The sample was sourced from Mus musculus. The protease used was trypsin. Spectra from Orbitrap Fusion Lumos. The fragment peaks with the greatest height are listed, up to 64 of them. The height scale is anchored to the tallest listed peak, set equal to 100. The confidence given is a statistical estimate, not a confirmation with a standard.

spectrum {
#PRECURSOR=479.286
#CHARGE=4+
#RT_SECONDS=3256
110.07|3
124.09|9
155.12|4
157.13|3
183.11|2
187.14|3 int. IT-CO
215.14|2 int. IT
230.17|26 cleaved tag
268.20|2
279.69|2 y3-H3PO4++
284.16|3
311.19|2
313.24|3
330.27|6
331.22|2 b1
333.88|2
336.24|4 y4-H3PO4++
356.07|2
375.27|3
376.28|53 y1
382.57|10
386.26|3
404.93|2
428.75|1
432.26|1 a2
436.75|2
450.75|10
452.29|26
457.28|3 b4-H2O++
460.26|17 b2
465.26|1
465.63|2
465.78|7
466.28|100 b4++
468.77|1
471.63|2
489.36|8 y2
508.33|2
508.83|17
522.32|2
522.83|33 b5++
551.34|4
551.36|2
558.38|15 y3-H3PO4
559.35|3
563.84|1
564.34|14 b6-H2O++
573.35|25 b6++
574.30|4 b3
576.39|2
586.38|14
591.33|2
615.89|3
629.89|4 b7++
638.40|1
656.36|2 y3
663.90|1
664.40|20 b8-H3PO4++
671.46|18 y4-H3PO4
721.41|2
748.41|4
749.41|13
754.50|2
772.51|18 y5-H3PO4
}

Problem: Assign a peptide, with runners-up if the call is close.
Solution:
1. (+229.16)-TENK(+229.16)ITLS(+79.97)IK(+229.16) (prob. 0.99)

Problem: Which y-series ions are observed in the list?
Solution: y1, y2 and y3.

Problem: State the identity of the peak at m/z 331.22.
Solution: That peak, m/z 331.22, is b1: the first residue (T), charge 1+.

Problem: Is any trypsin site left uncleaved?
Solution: Cleavage was missed after K4, for a total of 1.